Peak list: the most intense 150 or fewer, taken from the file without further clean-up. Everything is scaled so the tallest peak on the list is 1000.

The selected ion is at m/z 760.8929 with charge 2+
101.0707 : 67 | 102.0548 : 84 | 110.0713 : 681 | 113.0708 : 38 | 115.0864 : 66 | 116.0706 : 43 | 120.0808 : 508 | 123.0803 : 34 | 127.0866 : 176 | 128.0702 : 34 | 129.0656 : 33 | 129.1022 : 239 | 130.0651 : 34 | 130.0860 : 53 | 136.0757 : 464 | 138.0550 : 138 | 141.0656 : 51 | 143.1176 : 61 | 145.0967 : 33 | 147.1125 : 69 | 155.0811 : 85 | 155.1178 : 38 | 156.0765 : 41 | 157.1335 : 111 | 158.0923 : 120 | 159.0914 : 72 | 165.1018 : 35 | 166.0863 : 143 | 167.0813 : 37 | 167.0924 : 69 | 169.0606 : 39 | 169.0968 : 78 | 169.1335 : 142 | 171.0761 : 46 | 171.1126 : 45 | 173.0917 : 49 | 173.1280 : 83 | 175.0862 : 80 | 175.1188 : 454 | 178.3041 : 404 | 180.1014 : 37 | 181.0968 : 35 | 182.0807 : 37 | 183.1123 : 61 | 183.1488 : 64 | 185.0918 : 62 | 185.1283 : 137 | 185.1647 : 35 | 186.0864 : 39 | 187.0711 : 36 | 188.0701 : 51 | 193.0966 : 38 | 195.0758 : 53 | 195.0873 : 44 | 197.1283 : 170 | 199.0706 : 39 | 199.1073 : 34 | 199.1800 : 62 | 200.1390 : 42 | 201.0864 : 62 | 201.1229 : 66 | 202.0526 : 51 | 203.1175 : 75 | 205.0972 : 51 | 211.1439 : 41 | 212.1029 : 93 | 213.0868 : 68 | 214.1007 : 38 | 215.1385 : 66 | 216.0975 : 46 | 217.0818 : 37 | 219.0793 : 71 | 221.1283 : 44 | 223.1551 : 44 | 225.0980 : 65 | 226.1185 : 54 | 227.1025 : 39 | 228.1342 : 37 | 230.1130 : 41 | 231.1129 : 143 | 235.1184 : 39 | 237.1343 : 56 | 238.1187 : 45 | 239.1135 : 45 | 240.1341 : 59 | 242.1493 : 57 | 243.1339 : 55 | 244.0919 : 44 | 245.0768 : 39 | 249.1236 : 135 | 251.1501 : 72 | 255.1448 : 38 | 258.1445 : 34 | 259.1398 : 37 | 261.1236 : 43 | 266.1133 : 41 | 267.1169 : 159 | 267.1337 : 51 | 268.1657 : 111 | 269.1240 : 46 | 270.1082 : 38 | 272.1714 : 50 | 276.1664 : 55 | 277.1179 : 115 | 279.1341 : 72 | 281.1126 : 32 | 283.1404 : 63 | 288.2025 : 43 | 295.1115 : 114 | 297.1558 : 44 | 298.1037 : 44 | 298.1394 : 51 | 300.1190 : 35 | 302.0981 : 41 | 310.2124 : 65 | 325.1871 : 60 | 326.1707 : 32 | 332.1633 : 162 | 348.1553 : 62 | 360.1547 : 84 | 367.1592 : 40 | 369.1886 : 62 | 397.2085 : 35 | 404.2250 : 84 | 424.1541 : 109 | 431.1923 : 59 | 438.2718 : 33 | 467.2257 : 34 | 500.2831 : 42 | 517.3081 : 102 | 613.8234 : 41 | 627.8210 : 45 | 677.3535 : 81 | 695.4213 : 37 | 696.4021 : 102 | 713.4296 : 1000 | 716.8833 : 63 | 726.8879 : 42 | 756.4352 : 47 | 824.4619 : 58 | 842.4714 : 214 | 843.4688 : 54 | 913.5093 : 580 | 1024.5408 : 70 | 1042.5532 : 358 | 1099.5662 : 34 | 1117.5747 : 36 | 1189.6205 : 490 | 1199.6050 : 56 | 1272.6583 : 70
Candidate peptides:
#1 LAM(ox)FEAEPVLQTR - confident, 99%
Molecular formula: C67H109N17O21S
Monoisotopic mass: 1519.7705 Da
Share of listed intensity explained: 39%
Cleavages seen: 10 of 12
Source protein: Globin domain-containing protein (O3P69_006934, A0AAW0U1K1)
Location: 70-82
Species: Scylla paramamosain
Neutral mass: 1519.771 Da
Stretches of unproven order: L1-A2, P8-V9
Peak identities:
175.1188,y1+
276.1664,y2+
404.2250,y3+
517.3081,y4+
713.4296,y6+
842.4714,y7+
913.5093,y8+
1042.5532,y9+
1189.6205,y10+
185.1283,b2+
332.1633,b3+
158.0923,y1-NH3+
259.1398,y2-NH3+
500.2831,y4-NH3+
695.4213,y6-H2O+
696.4021,y6-NH3+
824.4619,y7-H2O+
1024.5408,y9-H2O+
1272.6583,y11-CH4SO+
268.1657,b3-CH4SO+
157.1335,a2+
298.1394,AEP internal
310.2124,PVL internal
326.1707,EPV internal
348.1553,FEA internal
397.2085,AEPV internal
424.1541,M(ox)FE internal
438.2718,PVLQ internal
101.0707,immonium Q
102.0548,immonium E
120.0808,immonium F
843.4688,y7+ isotope

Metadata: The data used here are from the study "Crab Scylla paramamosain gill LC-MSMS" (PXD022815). Species: Scylla paramamosain. Digestion was done with trypsin. The instrument was Orbitrap Fusion Lumos, and the fragmentation method was HCD.